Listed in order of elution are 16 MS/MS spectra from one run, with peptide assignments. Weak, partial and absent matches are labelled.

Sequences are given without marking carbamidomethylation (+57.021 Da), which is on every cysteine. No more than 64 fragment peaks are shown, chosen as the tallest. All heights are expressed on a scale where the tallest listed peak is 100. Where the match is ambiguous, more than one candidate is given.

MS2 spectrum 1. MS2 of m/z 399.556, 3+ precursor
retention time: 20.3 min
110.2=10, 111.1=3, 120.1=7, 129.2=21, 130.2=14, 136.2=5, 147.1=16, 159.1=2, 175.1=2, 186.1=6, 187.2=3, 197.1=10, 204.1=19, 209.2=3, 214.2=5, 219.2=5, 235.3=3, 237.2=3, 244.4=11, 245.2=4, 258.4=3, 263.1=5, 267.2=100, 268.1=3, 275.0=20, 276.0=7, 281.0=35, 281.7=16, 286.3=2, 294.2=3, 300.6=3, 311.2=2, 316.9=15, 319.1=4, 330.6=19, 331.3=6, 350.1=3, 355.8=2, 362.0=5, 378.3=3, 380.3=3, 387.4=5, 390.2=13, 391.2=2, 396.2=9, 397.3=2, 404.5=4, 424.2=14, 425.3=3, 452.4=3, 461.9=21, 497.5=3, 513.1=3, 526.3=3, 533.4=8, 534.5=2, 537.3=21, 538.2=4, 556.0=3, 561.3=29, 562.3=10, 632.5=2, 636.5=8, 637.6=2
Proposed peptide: GRPLHVFDAGK [0.99]
Mods: none
Calculated mass: 1195.6462 Da
Share of listed intensity explained: 48%
Species: Methylorubrum extorquens
What each peak is:
147.1,y1
204.1,y2
275.0,y3
390.2,y4
537.3,y5
214.2,b2
311.2,b3
424.2,b4
561.3,b5
281.0,b5++
330.6,b6++
461.9,b8++
197.1,b2-NH3
129.2,y1-H2O or y3-H2O++
110.2,immonium H
120.1,immonium F
391.2,y4 isotope
425.3,b4 isotope
538.2,y5 isotope
562.3,b5 isotope

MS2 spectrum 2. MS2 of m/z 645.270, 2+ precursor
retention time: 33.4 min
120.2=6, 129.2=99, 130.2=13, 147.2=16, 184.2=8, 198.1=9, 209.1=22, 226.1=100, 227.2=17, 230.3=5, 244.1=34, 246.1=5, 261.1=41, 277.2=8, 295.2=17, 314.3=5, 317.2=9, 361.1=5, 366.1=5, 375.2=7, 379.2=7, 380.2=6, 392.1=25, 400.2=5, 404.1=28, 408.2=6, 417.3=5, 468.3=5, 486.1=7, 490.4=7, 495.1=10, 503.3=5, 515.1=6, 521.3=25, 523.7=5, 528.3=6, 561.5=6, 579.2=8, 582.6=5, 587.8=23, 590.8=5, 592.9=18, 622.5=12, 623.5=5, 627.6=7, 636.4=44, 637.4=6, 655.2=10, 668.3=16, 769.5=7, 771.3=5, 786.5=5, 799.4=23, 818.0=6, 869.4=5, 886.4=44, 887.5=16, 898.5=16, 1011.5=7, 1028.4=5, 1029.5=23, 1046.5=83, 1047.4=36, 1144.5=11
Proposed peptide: DKCSMFEMNK [0.99]
Mods: only the fixed ones
Calculated mass: 1288.5250 Da
Share of listed intensity explained: 73%
Species: Methylorubrum extorquens
What each peak is:
147.2,y1
261.1,y2
392.1,y3
521.3,y4
668.3,y5
799.4,y6
400.2,y6++
886.4,y7
1046.5,y8
523.7,y8++
587.8,y9++
244.1,b2
404.1,b3
622.5,b5
769.5,b6
898.5,b7
1029.5,b8
129.2,y1-H2O
375.2,y3-NH3
503.3,y4-H2O
869.4,y7-NH3
1028.4,y8-H2O
226.1,b2-H2O
1011.5,b8-H2O
636.4,prec-H2O++
120.2,immonium F
623.5,b5 isotope
887.5,y7 isotope
1047.4,y8 isotope

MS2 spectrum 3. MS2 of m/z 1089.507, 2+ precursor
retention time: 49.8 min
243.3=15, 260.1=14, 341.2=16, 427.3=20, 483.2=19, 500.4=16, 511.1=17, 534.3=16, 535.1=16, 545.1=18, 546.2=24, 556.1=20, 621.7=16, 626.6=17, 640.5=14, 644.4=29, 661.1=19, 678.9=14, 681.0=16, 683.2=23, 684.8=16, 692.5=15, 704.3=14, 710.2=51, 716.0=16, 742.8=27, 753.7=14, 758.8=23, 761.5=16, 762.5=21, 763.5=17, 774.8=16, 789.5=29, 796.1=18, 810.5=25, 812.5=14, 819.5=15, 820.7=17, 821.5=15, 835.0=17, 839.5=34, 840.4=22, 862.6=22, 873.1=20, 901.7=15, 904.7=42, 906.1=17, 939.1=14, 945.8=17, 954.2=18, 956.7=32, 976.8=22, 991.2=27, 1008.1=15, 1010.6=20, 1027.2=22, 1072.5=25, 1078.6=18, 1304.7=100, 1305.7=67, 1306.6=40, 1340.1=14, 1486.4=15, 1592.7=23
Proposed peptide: TGVLESSSIPCAHCGGSGFVR [0.90]
Mods: only the fixed ones
Calculated mass: 2176.9994 Da
Share of listed intensity explained: 22%
Species: Methylorubrum extorquens
What each peak is:
839.5,y8
1304.7,y12
904.7,y17++
1010.6,y19++
500.4,b5
761.5,b8
840.4,y8 isotope
1305.7,y12 isotope

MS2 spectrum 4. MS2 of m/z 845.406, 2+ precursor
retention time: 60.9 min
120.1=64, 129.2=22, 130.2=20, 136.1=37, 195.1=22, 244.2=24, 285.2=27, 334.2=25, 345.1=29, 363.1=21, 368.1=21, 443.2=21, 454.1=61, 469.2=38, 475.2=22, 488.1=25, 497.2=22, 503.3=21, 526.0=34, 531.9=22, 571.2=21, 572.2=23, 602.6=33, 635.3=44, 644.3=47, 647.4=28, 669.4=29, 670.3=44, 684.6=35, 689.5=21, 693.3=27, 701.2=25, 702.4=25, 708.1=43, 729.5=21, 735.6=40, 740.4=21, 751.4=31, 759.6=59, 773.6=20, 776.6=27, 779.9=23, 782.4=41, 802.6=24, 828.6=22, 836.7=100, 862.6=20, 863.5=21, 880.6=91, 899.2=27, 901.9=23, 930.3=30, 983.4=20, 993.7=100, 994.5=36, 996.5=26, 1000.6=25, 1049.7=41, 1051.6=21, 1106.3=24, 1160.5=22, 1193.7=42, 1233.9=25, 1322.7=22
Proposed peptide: YGFETVIEMEKSEK [0.99]
Mods: none
Calculated mass: 1688.7967 Da
Share of listed intensity explained: 34%
What each peak is:
363.1,y3
751.4,y6
880.6,y7
993.7,y8
1193.7,y10
1322.7,y11
735.6,y12++
368.1,b3
497.2,b4
708.1,b12++
129.2,y1-H2O
863.5,y7-NH3
669.4,a6
836.7,prec-H2O++
120.1,immonium F
994.5,y8 isotope

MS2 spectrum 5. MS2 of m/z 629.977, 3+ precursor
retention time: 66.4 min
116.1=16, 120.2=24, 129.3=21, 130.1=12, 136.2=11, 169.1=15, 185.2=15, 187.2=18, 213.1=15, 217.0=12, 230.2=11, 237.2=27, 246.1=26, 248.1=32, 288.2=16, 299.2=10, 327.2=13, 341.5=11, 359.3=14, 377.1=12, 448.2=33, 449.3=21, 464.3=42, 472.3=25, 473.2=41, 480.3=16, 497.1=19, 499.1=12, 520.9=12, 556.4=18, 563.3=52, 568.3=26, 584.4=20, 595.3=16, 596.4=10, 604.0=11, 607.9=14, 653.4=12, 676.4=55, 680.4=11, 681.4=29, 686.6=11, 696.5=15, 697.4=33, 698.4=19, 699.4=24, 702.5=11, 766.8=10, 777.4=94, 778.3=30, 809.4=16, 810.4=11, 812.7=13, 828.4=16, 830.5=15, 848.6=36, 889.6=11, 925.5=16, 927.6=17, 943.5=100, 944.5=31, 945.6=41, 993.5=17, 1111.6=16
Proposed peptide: MIDHALFDPATIDAETK [0.99]
Mods: none
Calculated mass: 1886.9084 Da
Share of listed intensity explained: 57%
What each peak is:
248.1,y2
377.1,y3
448.2,y4
563.3,y5
676.4,y6
777.4,y7
848.6,y8
945.6,y9
473.2,y9++
696.5,y13++
497.1,b4
568.3,b5
681.4,b6
341.5,b6++
828.4,b7
943.5,b8
472.3,b8++
520.9,b9++
1111.6,b10
556.4,b10++
230.2,y2-H2O
927.6,y9-H2O
653.4,a6
120.2,immonium F
778.3,y7 isotope
944.5,b8 isotope

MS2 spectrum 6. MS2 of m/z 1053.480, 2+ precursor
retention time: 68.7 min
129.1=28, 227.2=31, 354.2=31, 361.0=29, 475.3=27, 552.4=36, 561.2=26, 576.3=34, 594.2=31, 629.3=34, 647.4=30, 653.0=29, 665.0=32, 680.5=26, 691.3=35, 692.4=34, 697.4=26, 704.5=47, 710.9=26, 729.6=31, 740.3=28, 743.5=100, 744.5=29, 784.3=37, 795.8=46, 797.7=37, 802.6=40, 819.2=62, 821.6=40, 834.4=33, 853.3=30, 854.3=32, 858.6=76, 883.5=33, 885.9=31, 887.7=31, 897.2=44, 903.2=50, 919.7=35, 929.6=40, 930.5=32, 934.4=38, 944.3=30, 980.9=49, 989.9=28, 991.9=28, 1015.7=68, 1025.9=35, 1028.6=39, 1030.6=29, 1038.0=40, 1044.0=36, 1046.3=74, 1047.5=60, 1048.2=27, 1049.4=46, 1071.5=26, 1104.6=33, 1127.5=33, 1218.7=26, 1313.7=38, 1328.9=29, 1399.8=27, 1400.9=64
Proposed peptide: MM(+15.99)ADEIANDAVADPAGELTR [0.55]; else M(+15.99)MADEIANDAVADPAGELTR [0.35]
Localization is not certain.
What each peak is (best match):
743.5,y7
858.6,y8
929.6,y9
1028.6,y10
1328.9,y13
665.0,y13++
1399.8,y14
821.6,y16++
594.2,b5
576.3,b5-H2O
744.5,y7 isotope

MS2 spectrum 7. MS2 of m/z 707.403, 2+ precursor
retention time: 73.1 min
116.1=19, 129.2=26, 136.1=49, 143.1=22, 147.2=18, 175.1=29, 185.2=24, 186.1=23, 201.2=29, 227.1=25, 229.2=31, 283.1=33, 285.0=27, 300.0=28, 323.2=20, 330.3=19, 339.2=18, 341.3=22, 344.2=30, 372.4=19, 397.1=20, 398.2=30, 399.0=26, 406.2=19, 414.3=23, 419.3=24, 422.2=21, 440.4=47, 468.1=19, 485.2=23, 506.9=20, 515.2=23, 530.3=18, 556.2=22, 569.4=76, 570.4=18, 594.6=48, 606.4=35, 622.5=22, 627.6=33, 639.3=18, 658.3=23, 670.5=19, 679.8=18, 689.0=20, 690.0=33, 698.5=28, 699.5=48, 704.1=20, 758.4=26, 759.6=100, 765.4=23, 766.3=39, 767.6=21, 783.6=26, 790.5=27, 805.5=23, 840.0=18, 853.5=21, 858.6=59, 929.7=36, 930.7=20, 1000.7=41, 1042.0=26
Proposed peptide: LDANAAVTVEALVK [0.99]
Mods: none
Calculated mass: 1412.7875 Da
Share of listed intensity explained: 26%
Species: Methylorubrum extorquens
What each peak is:
147.2,y1
759.6,y7
858.6,y8
929.7,y9
1000.7,y10
229.2,b2
414.3,b4
485.2,b5
556.2,b6
129.2,y1-H2O
341.3,y3-H2O
201.2,a2
698.5,prec-H2O++
930.7,y9 isotope

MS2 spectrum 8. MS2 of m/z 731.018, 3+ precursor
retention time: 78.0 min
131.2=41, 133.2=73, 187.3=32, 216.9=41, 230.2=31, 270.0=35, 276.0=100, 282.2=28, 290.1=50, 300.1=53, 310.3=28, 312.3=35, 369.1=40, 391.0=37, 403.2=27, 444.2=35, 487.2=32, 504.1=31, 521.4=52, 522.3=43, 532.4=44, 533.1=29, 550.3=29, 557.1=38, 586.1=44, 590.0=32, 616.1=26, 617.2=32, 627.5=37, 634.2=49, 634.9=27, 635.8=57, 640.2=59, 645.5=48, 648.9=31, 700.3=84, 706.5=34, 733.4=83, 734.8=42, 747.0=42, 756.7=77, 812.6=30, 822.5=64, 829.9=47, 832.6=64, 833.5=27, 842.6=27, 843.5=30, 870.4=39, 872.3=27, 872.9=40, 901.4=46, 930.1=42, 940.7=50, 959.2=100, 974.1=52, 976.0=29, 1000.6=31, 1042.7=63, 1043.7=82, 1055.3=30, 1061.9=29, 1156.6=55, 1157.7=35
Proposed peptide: DCDGTMLEINPLVVTKDDR [0.99]
Mods: only the fixed ones
Calculated mass: 2190.0297 Da
Share of listed intensity explained: 33%
Species: Methylorubrum extorquens
What each peak is:
290.1,y2
533.1,y4
634.2,y5
733.4,y6
832.6,y7
1042.7,y9
1156.6,y10
635.8,y11++
700.3,y12++
756.7,y13++
872.9,y15++
901.4,y16++
276.0,b2
391.0,b3
829.9,b15++
833.5,y7 isotope
1157.7,y10 isotope

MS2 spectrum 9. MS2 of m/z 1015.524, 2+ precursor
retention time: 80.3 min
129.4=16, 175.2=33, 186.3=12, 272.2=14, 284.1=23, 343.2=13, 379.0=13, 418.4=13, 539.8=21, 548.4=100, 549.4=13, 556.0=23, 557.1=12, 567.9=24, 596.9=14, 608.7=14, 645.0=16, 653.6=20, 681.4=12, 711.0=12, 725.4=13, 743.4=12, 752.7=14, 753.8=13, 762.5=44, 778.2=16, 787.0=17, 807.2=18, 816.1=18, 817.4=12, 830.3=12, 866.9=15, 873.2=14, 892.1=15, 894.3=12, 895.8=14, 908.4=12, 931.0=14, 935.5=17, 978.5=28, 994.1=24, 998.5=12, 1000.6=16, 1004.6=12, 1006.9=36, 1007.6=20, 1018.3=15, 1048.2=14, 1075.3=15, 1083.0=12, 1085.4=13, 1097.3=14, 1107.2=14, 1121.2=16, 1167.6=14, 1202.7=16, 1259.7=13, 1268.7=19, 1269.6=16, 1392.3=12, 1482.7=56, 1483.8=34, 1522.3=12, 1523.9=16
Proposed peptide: ASLAFYNTREDVDLFLR [0.90]
Mods: none
Calculated mass: 2029.0269 Da
Share of listed intensity explained: 35%
What each peak is:
175.2,y1
548.4,y4
762.5,y6
272.2,b3
343.2,b4
653.6,b6
1268.7,b11
1482.7,b13
1523.9,y12-NH3
1006.9,prec-H2O++
549.4,y4 isotope
1269.6,b11 isotope
1483.8,b13 isotope

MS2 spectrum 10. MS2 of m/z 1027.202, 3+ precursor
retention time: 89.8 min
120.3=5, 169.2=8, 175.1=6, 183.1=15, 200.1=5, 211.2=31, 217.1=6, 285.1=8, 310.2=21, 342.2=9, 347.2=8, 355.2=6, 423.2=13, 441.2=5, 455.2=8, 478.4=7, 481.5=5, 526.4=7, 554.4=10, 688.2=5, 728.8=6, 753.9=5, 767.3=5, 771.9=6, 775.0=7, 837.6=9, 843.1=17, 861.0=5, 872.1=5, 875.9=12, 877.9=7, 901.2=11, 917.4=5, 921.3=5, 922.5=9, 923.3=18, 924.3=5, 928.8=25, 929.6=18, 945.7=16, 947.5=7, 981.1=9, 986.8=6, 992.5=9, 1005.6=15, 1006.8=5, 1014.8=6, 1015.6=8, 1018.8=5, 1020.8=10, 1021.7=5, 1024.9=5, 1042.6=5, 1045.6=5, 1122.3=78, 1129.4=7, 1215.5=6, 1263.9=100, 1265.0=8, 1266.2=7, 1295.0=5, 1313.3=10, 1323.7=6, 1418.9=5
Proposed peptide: LMPLVPADPSVPIRSEGNQALVVFSDGDR [0.90]
Mods: none
Calculated mass: 3078.5808 Da
Share of listed intensity explained: 43%
What each peak is:
175.1,y1
347.2,y3
753.9,y14++
1122.3,y21++
1263.9,y24++
1313.3,y25++
342.2,b3
455.2,b4
554.4,b5
837.6,b8
992.5,b19-H2O++
217.1,a2
843.1,b16-H2O++ or y24+++
875.9,y16++ or y25+++
923.3,y17-H2O++ or y17-NH3++

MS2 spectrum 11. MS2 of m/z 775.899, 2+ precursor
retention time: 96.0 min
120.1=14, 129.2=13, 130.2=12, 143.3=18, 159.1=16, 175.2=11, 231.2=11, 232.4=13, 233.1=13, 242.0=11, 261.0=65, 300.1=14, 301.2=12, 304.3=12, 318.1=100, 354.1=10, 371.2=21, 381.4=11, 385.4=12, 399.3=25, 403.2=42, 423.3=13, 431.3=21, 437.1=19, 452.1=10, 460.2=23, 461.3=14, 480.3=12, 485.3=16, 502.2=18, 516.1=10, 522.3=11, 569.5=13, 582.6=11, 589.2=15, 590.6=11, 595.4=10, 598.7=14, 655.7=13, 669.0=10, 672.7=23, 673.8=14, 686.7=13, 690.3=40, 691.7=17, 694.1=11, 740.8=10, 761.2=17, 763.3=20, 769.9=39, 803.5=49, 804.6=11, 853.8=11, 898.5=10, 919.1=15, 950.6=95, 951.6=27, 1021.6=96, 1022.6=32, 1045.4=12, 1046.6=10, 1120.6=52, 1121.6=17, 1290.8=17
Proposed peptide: MEGLVAFLTEGVER [0.99]
Mods: none
Calculated mass: 1549.7810 Da
Share of listed intensity explained: 57%
What each peak is:
175.2,y1
304.3,y2
403.2,y3
460.2,y4
589.2,y5
690.3,y6
803.5,y7
950.6,y8
1021.6,y9
1120.6,y10
1290.8,y12
261.0,b2
318.1,b3
431.3,b4
300.1,b3-H2O
233.1,a2
502.2,a5
120.1,immonium F
804.6,y7 isotope
951.6,y8 isotope
1022.6,y9 isotope
1121.6,y10 isotope

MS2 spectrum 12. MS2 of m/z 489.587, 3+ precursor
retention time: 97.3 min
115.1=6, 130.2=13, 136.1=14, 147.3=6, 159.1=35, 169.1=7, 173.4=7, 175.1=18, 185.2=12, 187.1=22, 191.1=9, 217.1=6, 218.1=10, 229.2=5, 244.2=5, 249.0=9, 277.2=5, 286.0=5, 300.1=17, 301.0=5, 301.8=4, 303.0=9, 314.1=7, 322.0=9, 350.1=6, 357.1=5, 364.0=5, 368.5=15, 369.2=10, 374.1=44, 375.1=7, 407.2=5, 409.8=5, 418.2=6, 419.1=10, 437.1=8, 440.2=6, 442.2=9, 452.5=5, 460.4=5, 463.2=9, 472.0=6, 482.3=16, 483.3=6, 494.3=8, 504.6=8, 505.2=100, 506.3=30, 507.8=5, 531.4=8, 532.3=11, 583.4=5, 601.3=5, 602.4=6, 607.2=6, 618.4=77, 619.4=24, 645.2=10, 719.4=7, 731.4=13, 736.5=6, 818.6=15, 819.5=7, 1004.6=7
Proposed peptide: DALYWSILMAQR [0.99]
Mods: none
Calculated mass: 1465.7388 Da
Share of listed intensity explained: 59%
Species: Methylorubrum extorquens
What each peak is:
175.1,y1
303.0,y2
374.1,y3
505.2,y4
618.4,y5
731.4,y6
409.8,y7++
1004.6,y8
187.1,b2
300.1,b3
463.2,b4
736.5,b6
368.5,b6++
601.3,y5-NH3
169.1,b2-H2O
136.1,immonium Y
159.1,immonium W
375.1,y3 isotope
506.3,y4 isotope
619.4,y5 isotope

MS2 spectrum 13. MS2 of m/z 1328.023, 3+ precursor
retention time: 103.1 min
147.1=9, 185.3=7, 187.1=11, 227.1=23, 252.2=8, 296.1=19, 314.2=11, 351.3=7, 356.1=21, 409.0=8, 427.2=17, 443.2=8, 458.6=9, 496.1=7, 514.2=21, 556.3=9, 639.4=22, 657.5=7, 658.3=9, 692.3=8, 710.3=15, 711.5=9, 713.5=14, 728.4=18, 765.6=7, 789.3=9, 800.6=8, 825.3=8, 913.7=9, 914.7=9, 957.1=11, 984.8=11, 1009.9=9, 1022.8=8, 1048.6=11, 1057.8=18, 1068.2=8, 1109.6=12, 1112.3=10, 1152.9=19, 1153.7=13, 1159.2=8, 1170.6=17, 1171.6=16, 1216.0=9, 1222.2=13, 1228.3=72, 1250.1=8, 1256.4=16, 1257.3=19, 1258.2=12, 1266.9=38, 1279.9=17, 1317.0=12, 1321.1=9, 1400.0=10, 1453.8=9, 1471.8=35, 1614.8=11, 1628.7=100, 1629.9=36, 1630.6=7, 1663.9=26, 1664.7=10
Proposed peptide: TLSPEEAPDTPTIVTIGFERGDAVSIDGEALSPATLLAK [0.90]
Mods: none
Calculated mass: 3981.0470 Da
Share of listed intensity explained: 24%
Species: Methylorubrum extorquens
What each peak is:
147.1,y1
713.5,y7
800.6,y8
913.7,y9
984.8,y10
1170.6,y12
1159.2,y23++
1216.0,y24++
1663.9,y33++
1109.6,y33+++
657.5,b6
728.4,b7
825.3,b8
314.2,y3-NH3
639.4,b6-H2O
710.3,b7-H2O
187.1,a2
711.5,b7-H2O isotope
1171.6,y12 isotope

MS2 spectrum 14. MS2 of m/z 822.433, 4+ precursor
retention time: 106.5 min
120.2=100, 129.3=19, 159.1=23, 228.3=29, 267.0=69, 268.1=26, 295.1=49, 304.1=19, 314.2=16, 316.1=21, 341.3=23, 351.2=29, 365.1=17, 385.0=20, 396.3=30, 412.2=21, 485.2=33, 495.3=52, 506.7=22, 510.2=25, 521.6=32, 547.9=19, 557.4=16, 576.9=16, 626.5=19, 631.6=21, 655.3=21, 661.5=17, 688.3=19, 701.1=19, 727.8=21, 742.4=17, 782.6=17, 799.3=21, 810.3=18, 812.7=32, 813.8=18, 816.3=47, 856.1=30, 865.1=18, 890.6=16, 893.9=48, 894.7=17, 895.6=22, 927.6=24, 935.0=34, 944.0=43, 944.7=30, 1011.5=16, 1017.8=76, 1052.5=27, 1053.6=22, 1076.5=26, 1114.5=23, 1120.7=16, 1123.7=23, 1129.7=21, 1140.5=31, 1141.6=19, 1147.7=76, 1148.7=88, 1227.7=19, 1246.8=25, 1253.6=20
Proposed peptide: FFSQPFSVAEIFTGSPGIQVPLEDTIKGFK [0.90]
Mods: none
Calculated mass: 3285.6962 Da
Share of listed intensity explained: 40%
Species: Methylorubrum extorquens
What each peak is:
351.2,y3
1147.7,y10
1246.8,y11
865.1,y16++
893.9,y17++
944.0,y18++
1017.8,y19++
816.3,y23+++
295.1,b2
510.2,b4
1011.5,b9
1140.5,b10
1253.6,b11
856.1,y16-H2O++
267.0,a2
1129.7,y21-H2O++ or y10-H2O
120.2,immonium F
1141.6,b10 isotope

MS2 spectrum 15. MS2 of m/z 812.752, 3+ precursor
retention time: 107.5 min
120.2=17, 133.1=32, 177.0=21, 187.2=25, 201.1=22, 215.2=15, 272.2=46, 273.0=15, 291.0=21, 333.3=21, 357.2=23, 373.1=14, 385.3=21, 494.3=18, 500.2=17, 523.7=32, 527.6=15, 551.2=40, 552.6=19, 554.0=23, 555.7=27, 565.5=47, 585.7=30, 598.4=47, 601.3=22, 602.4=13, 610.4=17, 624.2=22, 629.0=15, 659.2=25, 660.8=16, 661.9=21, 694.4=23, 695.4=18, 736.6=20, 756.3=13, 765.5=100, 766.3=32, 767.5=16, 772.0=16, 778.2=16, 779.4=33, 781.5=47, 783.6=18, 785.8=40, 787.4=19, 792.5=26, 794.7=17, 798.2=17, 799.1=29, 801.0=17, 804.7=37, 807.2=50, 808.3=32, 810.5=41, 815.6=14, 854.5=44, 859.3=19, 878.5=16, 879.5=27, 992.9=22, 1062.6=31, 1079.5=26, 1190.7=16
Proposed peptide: TLGIVGYGNIGAQLSNLAEAMGMR [0.99]
Mods: none
Calculated mass: 2435.2301 Da
Share of listed intensity explained: 29%
What each peak is:
494.3,y4
565.5,y5
694.4,y6
765.5,y7
878.5,y8
1079.5,y10
660.8,y12++
781.5,y15++
215.2,b2
272.2,b3
385.3,b4
187.2,a2
807.2,prec-H2O+++
766.3,y7 isotope

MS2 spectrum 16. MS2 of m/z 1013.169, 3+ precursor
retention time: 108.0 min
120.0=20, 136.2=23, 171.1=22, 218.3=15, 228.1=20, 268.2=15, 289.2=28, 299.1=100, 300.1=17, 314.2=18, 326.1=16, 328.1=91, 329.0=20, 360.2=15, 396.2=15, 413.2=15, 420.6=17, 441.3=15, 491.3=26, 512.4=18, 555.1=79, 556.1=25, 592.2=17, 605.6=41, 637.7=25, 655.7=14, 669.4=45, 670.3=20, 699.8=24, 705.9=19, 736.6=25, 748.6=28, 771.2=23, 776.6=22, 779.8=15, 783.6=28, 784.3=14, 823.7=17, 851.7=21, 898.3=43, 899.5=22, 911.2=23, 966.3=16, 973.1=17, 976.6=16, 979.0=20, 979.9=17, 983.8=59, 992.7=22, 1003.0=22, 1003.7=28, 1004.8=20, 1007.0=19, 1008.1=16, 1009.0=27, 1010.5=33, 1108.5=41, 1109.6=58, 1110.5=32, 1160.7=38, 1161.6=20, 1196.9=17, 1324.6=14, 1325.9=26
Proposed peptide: AVQVGGPLGAYFPDDLLDTPLDYEAMAAK [0.99]
Mods: none
Calculated mass: 3036.4790 Da
Share of listed intensity explained: 34%
What each peak is:
218.3,y2
289.2,y3
491.3,y5
783.6,y7
898.3,y8
1108.5,y10
555.1,y10++
605.6,y11++
1324.6,y12
171.1,b2
299.1,b3
512.4,b6
1160.7,b12
120.0,immonium F
136.2,immonium Y
899.5,y8 isotope
1161.6,b12 isotope

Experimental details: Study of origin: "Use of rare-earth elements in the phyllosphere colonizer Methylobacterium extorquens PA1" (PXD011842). Sample origin: Methylorubrum extorquens PA1. Sample details: strain: PA1; material: bacterial cells. The digestion used trypsin. The measurements used Orbitrap Fusion as the mass spectrometer and HCD for fragmentation. Low-resolution MS/MS; allow 0.5 m/z on fragment masses.